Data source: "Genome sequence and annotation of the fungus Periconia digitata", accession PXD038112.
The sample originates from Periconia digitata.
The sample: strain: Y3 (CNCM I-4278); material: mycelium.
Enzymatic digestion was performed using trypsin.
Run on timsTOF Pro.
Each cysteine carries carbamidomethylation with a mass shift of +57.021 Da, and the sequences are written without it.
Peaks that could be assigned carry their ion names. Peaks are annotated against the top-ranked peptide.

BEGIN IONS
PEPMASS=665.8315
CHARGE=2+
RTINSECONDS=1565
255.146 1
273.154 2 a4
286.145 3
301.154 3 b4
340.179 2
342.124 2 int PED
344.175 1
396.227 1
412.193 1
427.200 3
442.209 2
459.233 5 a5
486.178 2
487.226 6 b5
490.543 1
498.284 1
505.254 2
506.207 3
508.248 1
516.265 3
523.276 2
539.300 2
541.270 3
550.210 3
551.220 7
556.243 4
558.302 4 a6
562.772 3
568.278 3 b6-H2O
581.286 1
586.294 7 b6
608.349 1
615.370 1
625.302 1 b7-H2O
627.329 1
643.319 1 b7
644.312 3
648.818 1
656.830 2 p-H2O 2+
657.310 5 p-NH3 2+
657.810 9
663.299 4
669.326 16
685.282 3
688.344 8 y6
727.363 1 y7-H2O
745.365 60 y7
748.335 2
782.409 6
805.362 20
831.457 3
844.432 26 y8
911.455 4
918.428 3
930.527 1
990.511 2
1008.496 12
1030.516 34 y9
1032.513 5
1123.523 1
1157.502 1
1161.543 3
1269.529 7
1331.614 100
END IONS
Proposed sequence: GSGVWVGPEDSIK
Confidence: highly likely, 90%
Modifications: none
Molecular formula: C59H91N15O20
Theoretical neutral mass: 1329.6565 Da
Precursor error: -6.0 ppm
Share of listed intensity explained: 39%
Cleavages seen: 4 of 12
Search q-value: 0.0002
Neutral mass: 1329.648 Da
Residues whose order the peaks leave open: G1-V4, P8-K13